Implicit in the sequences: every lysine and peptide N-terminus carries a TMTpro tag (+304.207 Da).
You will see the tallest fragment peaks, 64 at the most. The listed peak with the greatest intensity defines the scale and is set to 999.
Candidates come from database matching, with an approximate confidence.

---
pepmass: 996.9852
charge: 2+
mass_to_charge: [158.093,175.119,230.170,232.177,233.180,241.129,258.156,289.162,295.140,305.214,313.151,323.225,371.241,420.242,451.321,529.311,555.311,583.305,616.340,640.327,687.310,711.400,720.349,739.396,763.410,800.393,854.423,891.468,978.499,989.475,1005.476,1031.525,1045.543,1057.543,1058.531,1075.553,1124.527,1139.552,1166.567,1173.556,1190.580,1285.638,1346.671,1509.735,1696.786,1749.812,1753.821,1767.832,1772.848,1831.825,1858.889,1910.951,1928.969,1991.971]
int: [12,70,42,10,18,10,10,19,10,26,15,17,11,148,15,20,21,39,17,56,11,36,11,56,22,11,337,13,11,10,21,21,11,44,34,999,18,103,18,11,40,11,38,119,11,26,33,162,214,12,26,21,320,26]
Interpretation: DYGVDPSQFSGTLM[Oxidation]R (confident, 99%)
Molecular formula: C80[13C]7H134N20[15N]2O29S; Intensity explained: 65%; Protein: Protein phosphatase PTC7 homolog (PPTC7, Q8NI37); Residues: 85-99; Neutral mass: 1991.956 Da
What each peak is:
- 158.09: y1-NH3
- 175.12: y1
- 258.16: y2-CH4SO
- 295.14: int. PSQ-H2O
- 305.21: cleaved tag
- 313.15: int. PSQ
- 371.24: y3-CH4SO
- 420.24: b1
- 529.31: y5-CH4SO
- 555.31: a2
- 583.31: b2
- 616.34: y6-CH4SO
- 640.33: b3
- 711.40: a4
- 739.40: b4
- 763.41: y7-CH4SO
- 854.42: b5
- 891.47: y8-CH4SO
- 978.50: y9-CH4SO
- 1075.55: y10-CH4SO
- 1139.55: y10
- 1166.57: b8
- 1190.58: y11-CH4SO
- 1346.67: y13-CH4SO
- 1509.74: y14-CH4SO

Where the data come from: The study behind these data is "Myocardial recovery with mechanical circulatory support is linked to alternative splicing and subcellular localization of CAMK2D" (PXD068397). The sample originates from Homo sapiens. For digestion, trypsin was used. MS/MS acquired on Q Exactive HF-X. Fragments with a clear isotope pattern were recalculated as singly charged ions.